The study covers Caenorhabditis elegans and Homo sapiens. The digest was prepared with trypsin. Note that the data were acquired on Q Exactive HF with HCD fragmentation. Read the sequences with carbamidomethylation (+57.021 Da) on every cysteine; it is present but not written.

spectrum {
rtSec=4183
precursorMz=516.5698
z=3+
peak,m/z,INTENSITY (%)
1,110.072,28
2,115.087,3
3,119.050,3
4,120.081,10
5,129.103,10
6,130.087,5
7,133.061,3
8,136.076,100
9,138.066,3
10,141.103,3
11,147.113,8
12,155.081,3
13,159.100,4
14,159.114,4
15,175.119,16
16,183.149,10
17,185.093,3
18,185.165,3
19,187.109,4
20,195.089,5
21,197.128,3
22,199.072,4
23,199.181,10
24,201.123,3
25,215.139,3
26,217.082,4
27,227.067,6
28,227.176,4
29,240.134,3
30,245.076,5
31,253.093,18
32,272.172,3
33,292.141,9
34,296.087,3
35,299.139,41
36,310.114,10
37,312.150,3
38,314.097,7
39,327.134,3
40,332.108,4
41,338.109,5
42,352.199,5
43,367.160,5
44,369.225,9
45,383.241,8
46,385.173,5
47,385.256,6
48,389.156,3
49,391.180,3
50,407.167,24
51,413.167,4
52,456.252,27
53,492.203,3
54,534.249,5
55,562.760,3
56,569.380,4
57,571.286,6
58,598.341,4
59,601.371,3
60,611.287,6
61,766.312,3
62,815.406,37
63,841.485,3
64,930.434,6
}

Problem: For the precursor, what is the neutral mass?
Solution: Computed: 1546.688 Da. Method: (m/z − 1.00728) × 3.

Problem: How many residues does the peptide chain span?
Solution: A total of 13 residues.

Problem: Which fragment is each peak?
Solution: y_1 +R = 175.119, y_2 +P = 272.172, y_3 +P = 369.225, y_5 +DS = 571.286, y_7 +PF = 815.406, y_8 +D = 930.434, y_9++ +H = 534.249, y_10++ +G = 562.760, y_11++ +P = 611.287, b_2 +YY = 327.134, y_3-NH3 = 352.199, a_2 = 299.139, PG internal = 155.081, SP internal = 185.093, GH internal = 195.089, HD internal = 253.093, PGH internal = 292.141, GHD internal = 310.114, PGHD internal = 407.167, imm. H = 110.072, imm. F = 120.081, imm. Y = 136.076

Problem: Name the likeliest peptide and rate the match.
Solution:
1. YYPGHDPFDSPPR - 99%

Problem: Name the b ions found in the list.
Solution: b2.

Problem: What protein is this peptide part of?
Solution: MARVEL domain-containing protein (CELE_F17H10.2, Q19531, Caenorhabditis elegans), residues 14 to 26.